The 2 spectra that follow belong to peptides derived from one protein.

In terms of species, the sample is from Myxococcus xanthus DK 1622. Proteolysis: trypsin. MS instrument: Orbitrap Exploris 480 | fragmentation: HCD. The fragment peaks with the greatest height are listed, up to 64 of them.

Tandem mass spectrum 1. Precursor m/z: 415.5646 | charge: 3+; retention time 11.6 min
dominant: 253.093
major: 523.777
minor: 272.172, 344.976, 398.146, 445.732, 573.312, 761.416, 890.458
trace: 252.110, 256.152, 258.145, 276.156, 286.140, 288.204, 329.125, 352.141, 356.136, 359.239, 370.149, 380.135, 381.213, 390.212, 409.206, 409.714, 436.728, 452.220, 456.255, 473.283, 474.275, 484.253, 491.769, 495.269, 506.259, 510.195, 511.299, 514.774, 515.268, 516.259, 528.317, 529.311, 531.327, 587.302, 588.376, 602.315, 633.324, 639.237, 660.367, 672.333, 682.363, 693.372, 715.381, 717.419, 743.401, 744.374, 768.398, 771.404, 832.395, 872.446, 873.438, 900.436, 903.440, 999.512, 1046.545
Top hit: VVGVETERVEK
Certainty: 99%
Peak labels:
276.156	y2
531.327	y4
660.367	y5
761.416	y6
381.213	y6++
890.458	y7
445.732	y7++
495.269	y8++
1046.545	y9
523.777	y9++
573.312	y10++
258.145	y2-H2O
743.401	y6-H2O
872.446	y7-H2O
873.438	y7-NH3
436.728	y7-H2O++
514.774	y9-H2O++
515.268	y9-NH3++
286.140	internal-GVE
Probable second peptide in the scan: NHEEEMNALR/3 at m/z 414.86, with b2 252.110, y2 288.204, y3 359.239, y4 473.283, b4 510.195, b5 639.237

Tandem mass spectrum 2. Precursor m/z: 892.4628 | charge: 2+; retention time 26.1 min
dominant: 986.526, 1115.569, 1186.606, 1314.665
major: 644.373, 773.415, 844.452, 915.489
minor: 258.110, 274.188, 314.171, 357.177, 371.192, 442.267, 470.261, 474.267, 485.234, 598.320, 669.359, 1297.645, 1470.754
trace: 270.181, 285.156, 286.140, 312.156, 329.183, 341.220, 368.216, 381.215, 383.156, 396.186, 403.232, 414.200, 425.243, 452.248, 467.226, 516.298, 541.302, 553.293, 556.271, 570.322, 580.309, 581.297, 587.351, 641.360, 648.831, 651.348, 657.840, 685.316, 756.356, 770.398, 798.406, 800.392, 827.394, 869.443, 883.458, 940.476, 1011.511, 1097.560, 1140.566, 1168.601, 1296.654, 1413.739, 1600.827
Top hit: LAEGVQAEAAAEGLAEVR
Certainty: 99%
Peak labels:
274.188	y2
403.232	y3
474.267	y4
587.351	y5
644.373	y6
773.415	y7
844.452	y8
915.489	y9
986.526	y10
1115.569	y11
1186.606	y12
1314.665	y13
657.840	y13++
1413.739	y14
1470.754	y15
314.171	b3
371.192	b4
470.261	b5
598.320	b6
669.359	b7
798.406	b8
869.443	b9
940.476	b10
1011.511	b11
570.322	y5-NH3
1097.560	y11-H2O
1168.601	y12-H2O
1296.654	y13-H2O
1297.645	y13-NH3
648.831	y13-H2O++
452.248	b5-H2O
580.309	b6-H2O
581.297	b6-NH3
651.348	b7-H2O
442.267	a5
641.360	a7
883.458	precursor-H2O++
258.110	internal-AEG
285.156	internal-GVQ
286.140	internal-EGV
357.177	internal-AEGV
414.200	internal-EGVQ

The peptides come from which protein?
Inner membrane protein YqiK (MXAN_3571, Q1D6G2).

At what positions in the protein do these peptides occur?
VVGVETERVEK (310-320), LAEGVQAEAAAEGLAEVR (442-459).

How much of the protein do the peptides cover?
4%, that is 29 of 722 residues.